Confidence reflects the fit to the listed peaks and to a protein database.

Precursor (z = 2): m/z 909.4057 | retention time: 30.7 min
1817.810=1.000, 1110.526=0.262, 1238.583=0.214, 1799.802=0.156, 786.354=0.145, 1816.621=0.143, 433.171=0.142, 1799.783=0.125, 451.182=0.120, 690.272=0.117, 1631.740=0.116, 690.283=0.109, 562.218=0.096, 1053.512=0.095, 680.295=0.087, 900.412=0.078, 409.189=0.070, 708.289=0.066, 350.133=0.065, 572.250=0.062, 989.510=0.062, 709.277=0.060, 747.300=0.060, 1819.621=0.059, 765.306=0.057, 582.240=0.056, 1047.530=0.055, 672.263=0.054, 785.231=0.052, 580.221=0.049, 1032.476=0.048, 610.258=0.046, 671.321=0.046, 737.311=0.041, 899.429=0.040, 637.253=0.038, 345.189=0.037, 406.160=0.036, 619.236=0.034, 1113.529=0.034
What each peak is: 409.189 y3 +SM[Oxidation]R; 572.250 y4 +Y; 671.321 y5 +V; 786.354 y6 +D; 899.429 y7 +I; 1053.512 y9 +PG; 1110.526 y10 +G; 1238.583 y12 +GA; 1631.740 y15 +YTE; 350.133 b3 +GEY; 451.182 b4 +T; 580.221 b5 +E; 637.253 b6 +G; 708.289 b7 +A; 765.306 b8 +G; 1032.476 b11 +PGI; 345.189 y3-CH4SO; 989.510 y9-CH4SO; 433.171 b4-H2O; 562.218 b5-H2O; 619.236 b6-H2O; 690.272 b7-H2O; 747.300 b8-H2O; 737.311 a8; 900.412 prec-H2O++; 1817.810 prec
Peptide call: GEYTEGAGPGIDVYSM[Oxidation]R
Probability: 99%
Mods: oxidation on M16; Precursor error: +1.7 ppm; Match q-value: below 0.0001; Protein: methylmalonate-semialdehyde dehydrogenase (CoA acylating) (CCNA_02357, A0A0H3CA89); Residues: 121-137; Taxon: Caulobacter vibrioides; Stretches of unproven order: G1-E2, P9-G10, S15-R17

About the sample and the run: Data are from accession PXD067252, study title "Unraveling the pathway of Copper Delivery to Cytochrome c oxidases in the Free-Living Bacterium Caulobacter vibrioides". The analysed material came from Caulobacter vibrioides NA1000. Sample details: strain: NA1000; material: whole cells. Proteins were cut into peptides with trypsin. MS instrument: timsTOF Pro.